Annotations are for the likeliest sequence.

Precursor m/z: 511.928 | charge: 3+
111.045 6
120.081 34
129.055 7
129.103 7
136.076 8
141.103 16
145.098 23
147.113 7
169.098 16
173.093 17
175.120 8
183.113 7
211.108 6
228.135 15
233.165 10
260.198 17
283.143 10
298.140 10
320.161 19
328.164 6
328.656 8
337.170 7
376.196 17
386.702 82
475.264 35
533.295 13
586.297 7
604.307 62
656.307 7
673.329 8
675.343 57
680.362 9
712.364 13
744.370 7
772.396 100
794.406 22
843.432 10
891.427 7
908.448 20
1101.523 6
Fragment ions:
mz,ion
772.396,y7
386.702,y7^2+
604.307,b6
675.343,y6
475.264,y4
120.081,F immonium
145.098,a2
320.161,b3
173.093,b2
376.196,y3
141.103,int AP-CO
169.098,int AP
228.135,int IN
298.140,int PAE
843.432,y8
673.329,b7-H2O
175.120,y1
586.297,b6-H2O
744.370,b8-H2O
1101.523,y11
Best candidate: TAFINGSAPAEVNSR
Confidence: almost certain
Mods: none; Elemental formula: C65H104N20O23; Protein: Sodium/potassium/calcium exchanger 5 (SLC24A5, Q71RS6); Location: 422-436; Residues whose order the peaks leave open: T1-A2, N5-G6, A10-E11, N13-S14

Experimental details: Species sampled: Homo sapiens. Enzyme used for proteolysis: trypsin. The fragmentation method was HCD.